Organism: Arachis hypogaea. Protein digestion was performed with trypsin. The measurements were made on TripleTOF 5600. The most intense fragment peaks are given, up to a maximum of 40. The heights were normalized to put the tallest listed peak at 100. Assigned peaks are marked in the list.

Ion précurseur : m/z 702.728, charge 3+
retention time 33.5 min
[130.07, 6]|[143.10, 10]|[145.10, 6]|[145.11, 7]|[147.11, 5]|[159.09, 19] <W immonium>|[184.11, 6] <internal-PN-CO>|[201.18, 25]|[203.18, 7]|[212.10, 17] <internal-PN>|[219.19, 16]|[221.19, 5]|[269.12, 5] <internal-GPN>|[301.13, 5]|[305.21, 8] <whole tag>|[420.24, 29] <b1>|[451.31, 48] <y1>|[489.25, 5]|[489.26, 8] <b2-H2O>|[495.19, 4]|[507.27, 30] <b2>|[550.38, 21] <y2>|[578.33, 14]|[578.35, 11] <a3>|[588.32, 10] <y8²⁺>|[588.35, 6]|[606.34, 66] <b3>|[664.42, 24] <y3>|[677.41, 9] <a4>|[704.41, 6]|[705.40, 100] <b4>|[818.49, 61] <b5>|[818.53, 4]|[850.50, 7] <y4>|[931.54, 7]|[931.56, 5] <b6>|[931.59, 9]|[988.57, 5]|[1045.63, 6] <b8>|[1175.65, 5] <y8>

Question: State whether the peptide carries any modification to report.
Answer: Yes, this peptide carries an iTRAQ 8-plex tag on the N-terminus and an iTRAQ 8-plex tag on K14.

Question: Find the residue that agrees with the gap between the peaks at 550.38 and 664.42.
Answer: With a residue mass of 114.04, asparagine (N) matches the gap of 114.04.

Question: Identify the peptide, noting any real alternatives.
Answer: {"(+304.21)-DSVVLLGGPNWNVK(+304.21)": "almost certain, 99%"}

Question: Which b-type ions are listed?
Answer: b1, b2, b3, b4, b5, b6 and b8.

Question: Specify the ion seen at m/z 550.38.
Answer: That's y2 at m/z 550.38, in other words the last 2 residues (VK), charge 1+.

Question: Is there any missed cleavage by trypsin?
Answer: None were missed.

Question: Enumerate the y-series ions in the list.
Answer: y1, y2, y3, y4 and y8.